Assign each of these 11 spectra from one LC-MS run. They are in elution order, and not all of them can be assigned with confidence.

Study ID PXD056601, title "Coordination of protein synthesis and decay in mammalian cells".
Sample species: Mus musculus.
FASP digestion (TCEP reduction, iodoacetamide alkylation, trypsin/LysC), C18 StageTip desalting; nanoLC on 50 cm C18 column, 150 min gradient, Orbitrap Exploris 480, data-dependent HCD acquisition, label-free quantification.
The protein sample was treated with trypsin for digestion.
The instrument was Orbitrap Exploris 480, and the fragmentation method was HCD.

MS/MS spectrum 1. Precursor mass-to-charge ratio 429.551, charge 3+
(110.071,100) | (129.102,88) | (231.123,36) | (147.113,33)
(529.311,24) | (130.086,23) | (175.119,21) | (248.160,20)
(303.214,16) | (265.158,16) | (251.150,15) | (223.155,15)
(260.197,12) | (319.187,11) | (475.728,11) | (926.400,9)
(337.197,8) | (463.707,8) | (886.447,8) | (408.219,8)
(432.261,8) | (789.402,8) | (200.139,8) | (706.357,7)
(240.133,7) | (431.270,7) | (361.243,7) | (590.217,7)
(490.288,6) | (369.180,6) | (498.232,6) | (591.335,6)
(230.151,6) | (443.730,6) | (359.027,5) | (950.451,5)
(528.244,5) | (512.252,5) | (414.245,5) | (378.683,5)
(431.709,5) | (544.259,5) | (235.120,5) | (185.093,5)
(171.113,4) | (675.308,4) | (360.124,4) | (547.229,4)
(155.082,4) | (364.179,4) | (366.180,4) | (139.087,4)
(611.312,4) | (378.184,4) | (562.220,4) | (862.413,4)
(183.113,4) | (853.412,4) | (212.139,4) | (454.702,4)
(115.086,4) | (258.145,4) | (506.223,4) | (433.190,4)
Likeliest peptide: AKHPM(ox)DTEITK
Chance of being right: 0.99
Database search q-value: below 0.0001 | Protein: AP-2 complex subunit alpha-2 (Ap2a2, P17427)
Peak identities:
147.113	y1
248.160	y2
361.243	y3
490.288	y4
591.335	y5
706.357	y6
950.451	y8
475.728	y8++
544.259	y9++
200.139	b2
337.197	b3
926.400	b8
463.707	b8++
129.102	y1-H2O
130.086	y1-NH3
230.151	y2-H2O
789.402	y7-CH4SO
886.447	y8-CH4SO
443.730	y8-CH4SO++
183.113	b2-NH3
319.187	b3-H2O
454.702	b8-H2O++
408.219	p-CH4SO+++
235.120	internal HP
360.124	internal PM(ox)D
110.071	imm H

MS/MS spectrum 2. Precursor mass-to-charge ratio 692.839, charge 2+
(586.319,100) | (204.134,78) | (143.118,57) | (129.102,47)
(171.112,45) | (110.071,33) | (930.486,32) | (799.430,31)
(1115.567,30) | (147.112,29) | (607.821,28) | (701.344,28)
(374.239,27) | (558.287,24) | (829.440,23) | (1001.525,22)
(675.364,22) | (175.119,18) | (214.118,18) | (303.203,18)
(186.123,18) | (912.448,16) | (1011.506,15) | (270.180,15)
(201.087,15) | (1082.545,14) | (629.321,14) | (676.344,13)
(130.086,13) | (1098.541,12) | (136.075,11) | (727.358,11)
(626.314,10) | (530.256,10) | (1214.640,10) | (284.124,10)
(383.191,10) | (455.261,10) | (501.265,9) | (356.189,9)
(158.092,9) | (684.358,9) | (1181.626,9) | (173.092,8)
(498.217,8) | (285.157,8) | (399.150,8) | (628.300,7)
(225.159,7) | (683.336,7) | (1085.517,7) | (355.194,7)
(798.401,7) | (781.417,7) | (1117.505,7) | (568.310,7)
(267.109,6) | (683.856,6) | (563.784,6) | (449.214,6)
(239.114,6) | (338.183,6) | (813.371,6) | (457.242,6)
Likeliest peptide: AEVEENQKYFK
Chance of being right: 0.90
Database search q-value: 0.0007 | Protein: UDP-glucose:glycoprotein glucosyltransferase 1 (Uggt1, Q6P5E4)
Peak identities:
147.112	y1
457.242	y3
1085.517	y8
201.087	b2
129.102	y1-H2O
130.086	y1-NH3
568.310	y4-NH3
173.092	a2
136.075	imm Y
Probably mixed in: GIVNATKDPDAVGK (2+, m/z 692.87): b2 171.112, y2 204.134, b3 270.180, y3 303.203, y4 374.239, b5 455.261, y6 586.319, y7 701.344, b8 799.430, y8 829.440, y9 930.486, y10 1001.525, b10 1011.506, b11 1082.545, y11 1115.567, y12 1214.640

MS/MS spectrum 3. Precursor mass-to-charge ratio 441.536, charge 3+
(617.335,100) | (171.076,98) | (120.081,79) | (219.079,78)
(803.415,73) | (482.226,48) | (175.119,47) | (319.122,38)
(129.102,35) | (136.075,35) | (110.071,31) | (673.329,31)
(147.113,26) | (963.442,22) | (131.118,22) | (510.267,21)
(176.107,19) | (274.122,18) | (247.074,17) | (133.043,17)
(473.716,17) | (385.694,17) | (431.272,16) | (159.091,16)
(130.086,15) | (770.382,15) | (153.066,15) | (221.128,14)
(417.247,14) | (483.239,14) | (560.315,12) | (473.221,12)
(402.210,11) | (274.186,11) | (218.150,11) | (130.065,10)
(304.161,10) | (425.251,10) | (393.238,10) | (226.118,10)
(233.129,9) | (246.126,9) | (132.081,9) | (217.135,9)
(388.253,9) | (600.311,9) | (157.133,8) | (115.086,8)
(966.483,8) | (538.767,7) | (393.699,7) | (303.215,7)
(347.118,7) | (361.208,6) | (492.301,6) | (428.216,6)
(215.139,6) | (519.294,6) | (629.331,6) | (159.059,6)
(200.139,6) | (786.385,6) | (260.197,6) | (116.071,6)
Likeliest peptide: DMIC(cam)WGEQKR
Chance of being right: 0.99
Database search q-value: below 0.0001 | Protein: Phosphomevalonate kinase (Pmvk, Q9D1G2)
Peak identities:
175.119	y1
303.215	y2
431.272	y3
560.315	y4
617.335	y5
803.415	y6
402.210	y6++
963.442	y7
482.226	y7++
538.767	y8++
247.074	b2
600.311	y5-NH3
786.385	y6-NH3
393.699	y6-NH3++
473.221	y7-H2O++
473.716	y7-NH3++
219.079	a2
133.043	imm C(cam)
159.091	imm W
Probably mixed in: RVHVTQEDFEMAVAK (4+, m/z 440.73): y1 147.113, y2 218.150, y4 388.253, b3 393.238, b4 492.301, y5 519.294

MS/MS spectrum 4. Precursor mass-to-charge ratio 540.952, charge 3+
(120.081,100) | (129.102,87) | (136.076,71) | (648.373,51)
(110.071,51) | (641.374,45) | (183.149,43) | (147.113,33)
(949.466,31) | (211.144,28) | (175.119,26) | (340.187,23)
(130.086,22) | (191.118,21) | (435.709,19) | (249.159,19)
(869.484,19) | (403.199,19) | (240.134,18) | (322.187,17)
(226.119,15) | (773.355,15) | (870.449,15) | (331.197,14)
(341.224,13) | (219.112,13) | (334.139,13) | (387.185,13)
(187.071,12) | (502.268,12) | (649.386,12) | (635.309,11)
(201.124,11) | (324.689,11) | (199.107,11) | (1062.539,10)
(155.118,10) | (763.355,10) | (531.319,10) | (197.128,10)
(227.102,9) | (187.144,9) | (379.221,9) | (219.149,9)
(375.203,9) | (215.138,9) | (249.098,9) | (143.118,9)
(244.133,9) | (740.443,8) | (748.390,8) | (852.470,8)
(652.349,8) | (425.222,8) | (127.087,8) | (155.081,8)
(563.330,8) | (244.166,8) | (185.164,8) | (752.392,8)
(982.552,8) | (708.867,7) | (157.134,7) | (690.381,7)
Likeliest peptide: AFVGPLSPSKAEDFR
Chance of being right: 0.90
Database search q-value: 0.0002 | Protein: Ankyrin repeat and LEM domain-containing protein 2 (Ankle2, Q6P1H6)
Peak identities:
175.119	y1
322.187	y2
949.466	y8
219.112	b2
375.203	b4
191.118	a2
120.081	imm F
Probably mixed in: LYDKIDPEKLSVNSHFMK (4+, m/z 541.78): y1 147.113, y3 425.222, b6 748.390, y6 763.355, y9 1062.539

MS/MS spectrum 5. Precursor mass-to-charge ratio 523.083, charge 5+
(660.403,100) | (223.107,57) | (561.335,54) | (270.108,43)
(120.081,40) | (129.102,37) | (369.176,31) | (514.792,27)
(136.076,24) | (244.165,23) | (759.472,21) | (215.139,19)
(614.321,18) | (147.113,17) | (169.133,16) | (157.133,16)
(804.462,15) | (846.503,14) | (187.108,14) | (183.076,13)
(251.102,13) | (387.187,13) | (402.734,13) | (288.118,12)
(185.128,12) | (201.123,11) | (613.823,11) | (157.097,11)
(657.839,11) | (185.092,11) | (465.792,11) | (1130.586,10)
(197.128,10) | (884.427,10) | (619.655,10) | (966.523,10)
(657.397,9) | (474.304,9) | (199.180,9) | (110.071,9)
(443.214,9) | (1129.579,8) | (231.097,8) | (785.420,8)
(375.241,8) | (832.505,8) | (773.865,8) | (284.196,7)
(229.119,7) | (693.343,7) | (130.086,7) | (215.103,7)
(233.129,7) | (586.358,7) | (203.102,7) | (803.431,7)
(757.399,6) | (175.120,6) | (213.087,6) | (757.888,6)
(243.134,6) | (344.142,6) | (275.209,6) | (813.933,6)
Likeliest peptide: ALVFQPVTELKDQTDFEHRIPK
Chance of being right: 0.90
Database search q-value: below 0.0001 | Protein: ATP-dependent 6-phosphofructokinase, muscle type (Pfkm, P47857)
Peak identities:
147.113	y1
244.165	y2
693.343	y11++
813.933	y13++
619.655	y15+++
185.128	b2
284.196	b3
129.102	y1-H2O
130.086	y1-NH3
157.133	a2
110.071	imm H
120.081	imm F

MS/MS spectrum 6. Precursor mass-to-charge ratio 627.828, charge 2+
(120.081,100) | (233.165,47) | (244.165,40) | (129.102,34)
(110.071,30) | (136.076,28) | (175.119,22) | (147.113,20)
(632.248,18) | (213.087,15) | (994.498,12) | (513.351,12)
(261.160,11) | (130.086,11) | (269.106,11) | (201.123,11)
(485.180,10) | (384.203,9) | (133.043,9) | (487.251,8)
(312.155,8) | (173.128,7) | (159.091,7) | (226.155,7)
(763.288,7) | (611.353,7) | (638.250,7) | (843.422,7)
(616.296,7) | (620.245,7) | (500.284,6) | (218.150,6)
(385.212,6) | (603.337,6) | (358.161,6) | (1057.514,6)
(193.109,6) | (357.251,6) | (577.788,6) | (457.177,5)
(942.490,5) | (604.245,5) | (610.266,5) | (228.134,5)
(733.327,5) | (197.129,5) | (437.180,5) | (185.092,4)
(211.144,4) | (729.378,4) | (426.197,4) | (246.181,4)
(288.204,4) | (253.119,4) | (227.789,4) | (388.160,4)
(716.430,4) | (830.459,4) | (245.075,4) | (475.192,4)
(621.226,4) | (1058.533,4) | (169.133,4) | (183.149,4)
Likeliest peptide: FLSNSWYIPK
Chance of being right: 0.80
Peak identities:
147.113	y1
244.165	y2
357.251	y3
994.498	y8
261.160	b2
129.102	y1-H2O
130.086	y1-NH3
226.155	y2-H2O
233.165	a2
173.128	internal LS-CO
183.149	internal IP-CO
201.123	internal LS
211.144	internal IP
388.160	internal NSW
437.180	internal SWY
475.192	internal SNSW
120.081	imm F
136.076	imm Y
159.091	imm W
Probably mixed in: HMSEFMEC(cam)NLDELVK (3+, m/z 627.94): y2 246.181, b2 269.106, b4 485.180, y5 603.337, b5 632.248, b6 763.288, y7 830.459

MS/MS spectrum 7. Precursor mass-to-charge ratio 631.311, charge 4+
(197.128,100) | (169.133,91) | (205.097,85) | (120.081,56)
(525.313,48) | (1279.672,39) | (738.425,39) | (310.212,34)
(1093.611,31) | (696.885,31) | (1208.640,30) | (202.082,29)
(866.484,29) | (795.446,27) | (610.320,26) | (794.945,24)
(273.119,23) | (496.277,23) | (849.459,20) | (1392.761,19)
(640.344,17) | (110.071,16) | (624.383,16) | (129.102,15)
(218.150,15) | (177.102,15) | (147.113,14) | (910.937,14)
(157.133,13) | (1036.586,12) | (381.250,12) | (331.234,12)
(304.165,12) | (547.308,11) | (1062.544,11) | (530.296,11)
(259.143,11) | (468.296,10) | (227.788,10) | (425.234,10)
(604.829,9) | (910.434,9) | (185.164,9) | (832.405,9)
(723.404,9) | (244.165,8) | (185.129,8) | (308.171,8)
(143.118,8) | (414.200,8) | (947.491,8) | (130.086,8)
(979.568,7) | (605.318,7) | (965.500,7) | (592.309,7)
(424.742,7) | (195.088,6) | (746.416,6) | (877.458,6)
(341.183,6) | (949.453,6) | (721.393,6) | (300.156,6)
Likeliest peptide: SNAIFGLGVLAEHGGC(cam)PAQDHFPK
Chance of being right: 0.60
Peak identities:
147.113	y1
244.165	y2
910.434	y17++
202.082	b2
273.119	b3
129.102	y1-H2O
130.086	y1-NH3
832.405	b17-NH3++
110.071	imm H
120.081	imm F
910.937	y17++ M+1
Probably mixed in: FGVPVIADGGIQNVGHIAK (3+, m/z 631.35): b2 205.097, y2 218.150, b3 304.165, y3 331.234, y4 468.296, y5 525.313, y6 624.383, y7 738.425, y8 866.484, y9 979.568, y10 1036.586, y11 1093.611, y12 1208.640, y13 1279.672, y14 1392.761

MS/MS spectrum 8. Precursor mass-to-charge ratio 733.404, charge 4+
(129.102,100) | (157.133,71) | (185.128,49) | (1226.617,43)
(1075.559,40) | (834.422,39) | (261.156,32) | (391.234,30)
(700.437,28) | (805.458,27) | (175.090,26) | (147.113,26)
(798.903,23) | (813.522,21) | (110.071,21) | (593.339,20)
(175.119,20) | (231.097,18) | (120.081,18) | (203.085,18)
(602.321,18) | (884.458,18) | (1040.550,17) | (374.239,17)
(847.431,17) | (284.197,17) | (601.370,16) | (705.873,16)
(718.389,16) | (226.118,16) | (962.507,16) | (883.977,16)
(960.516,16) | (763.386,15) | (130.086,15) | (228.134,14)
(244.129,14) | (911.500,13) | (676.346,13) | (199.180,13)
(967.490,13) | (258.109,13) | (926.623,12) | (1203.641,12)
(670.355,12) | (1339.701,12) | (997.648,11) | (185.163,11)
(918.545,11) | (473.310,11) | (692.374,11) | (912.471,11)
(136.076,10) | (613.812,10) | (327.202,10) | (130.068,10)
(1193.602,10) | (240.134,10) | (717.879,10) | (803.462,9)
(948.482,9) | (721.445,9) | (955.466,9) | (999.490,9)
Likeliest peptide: ALVAAHELLC(cam)DKPEEEKALLVQVINK
Chance of being right: 0.99
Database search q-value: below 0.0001 | Protein: CCAAT/enhancer-binding protein zeta (Cebpz, P53569)
Peak identities:
147.113	y1
261.156	y2
374.239	y3
473.310	y4
601.370	y5
700.437	y6
813.522	y7
997.648	y9
185.128	b2
284.197	b3
692.374	b7
805.458	b8
918.545	b9
1193.602	b11
967.490	b17++
129.102	y1-H2O
130.086	y1-NH3
244.129	y2-NH3
157.133	a2
327.202	internal VQV
110.071	imm H
Probably mixed in: MMKDLEALMLDR (2+, m/z 733.37): y1 175.119, y6 718.389, y7 847.431, y8 960.516, y10 1203.641

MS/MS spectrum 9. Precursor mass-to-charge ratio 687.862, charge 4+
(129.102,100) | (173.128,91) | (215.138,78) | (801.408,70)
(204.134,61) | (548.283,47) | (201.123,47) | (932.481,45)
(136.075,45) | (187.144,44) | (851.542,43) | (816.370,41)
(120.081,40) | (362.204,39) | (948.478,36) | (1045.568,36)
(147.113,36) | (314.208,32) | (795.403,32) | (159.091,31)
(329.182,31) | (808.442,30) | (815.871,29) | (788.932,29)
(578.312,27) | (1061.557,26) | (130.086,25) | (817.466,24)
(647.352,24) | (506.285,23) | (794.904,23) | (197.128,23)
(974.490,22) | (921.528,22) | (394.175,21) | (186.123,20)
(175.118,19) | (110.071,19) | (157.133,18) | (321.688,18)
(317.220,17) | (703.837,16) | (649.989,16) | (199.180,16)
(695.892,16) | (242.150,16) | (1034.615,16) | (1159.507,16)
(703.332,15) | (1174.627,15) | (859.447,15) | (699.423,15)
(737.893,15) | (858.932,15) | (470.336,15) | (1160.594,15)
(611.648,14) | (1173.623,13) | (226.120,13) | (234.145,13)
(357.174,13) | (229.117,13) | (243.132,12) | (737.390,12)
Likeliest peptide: ELLTAGSEGSGGIWDQLLISSKPHPR
Chance of being right: 0.90
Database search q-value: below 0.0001 | Protein: NOP protein chaperone 1 (Nopchap1, Q9CX66)
Peak identities:
175.118	y1
506.285	y4
808.442	y7
921.528	y8
1034.615	y9
695.892	y12++
788.932	y13++
243.132	b2
801.408	b8
215.138	a2
314.208	internal LIS
357.174	internal DQL
110.071	imm H
159.091	imm W

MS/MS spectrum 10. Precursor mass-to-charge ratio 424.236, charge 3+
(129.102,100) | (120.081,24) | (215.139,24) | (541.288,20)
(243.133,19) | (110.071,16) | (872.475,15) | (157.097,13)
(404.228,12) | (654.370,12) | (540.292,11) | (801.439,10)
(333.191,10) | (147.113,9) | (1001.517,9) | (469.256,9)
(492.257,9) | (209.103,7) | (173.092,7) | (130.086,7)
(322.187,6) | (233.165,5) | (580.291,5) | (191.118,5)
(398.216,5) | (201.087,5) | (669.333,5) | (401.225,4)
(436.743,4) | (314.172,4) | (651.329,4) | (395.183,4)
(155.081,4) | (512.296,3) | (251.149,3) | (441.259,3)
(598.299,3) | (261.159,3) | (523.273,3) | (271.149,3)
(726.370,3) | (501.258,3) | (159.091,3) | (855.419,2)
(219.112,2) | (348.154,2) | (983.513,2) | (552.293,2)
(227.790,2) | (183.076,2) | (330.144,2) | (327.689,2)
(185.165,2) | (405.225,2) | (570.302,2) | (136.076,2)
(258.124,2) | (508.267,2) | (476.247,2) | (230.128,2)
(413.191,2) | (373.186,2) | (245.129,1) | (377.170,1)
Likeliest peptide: GVIEAFLHAWK
Chance of being right: 0.99
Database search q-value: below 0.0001 | Protein: Endoplasmic reticulum mannosyl-oligosaccharide 1,2-alpha-mannosidase (Man1b1, A2AJ15)
Peak identities:
147.113	y1
333.191	y2
404.228	y3
541.288	y4
271.149	y4++
654.370	y5
327.689	y5++
801.439	y6
401.225	y6++
872.475	y7
436.743	y7++
1001.517	y8
501.258	y8++
405.225	y10+++
157.097	b2
130.086	y1-NH3
523.273	y4-H2O
983.513	y8-H2O
492.257	y8-H2O++
129.102	a2
173.092	internal EA-CO
183.076	internal EA-H2O
191.118	internal AF-CO
201.087	internal EA
209.103	internal HA
215.139	internal IE-CO
219.112	internal AF
230.128	internal AW-CO
233.165	internal FL-CO
243.133	internal IE
251.149	internal LH
258.124	internal AW
261.159	internal FL
314.172	internal IEA
322.187	internal LHA
330.144	internal EAF-H2O
348.154	internal EAF
395.183	internal HAW
398.216	internal FLH
469.256	internal AFLH
508.267	internal LHAW
110.071	imm H
120.081	imm F
159.091	imm W

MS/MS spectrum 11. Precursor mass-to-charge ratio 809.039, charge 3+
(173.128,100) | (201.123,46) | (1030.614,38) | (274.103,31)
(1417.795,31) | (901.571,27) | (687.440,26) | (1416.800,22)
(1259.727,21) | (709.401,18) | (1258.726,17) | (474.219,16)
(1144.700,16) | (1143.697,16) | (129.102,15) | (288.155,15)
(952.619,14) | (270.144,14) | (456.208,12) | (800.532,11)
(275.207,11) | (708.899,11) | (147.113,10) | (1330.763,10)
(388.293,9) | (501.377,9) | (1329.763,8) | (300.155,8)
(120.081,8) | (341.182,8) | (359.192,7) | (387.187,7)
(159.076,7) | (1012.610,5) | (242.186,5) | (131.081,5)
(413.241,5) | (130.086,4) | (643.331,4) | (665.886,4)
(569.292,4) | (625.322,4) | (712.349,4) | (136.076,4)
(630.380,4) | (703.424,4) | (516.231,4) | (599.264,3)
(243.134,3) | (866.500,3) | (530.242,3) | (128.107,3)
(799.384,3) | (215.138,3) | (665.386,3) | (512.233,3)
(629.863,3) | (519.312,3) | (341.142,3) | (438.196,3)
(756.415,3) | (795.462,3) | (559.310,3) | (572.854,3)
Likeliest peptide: TDFYDQC(cam)NDVGLMAYLGTITK
Chance of being right: 0.60
Peak identities:
147.113	y1
519.312	y5
795.462	y7
866.500	y8
129.102	y1-H2O
130.086	y1-NH3
120.081	imm F
136.076	imm Y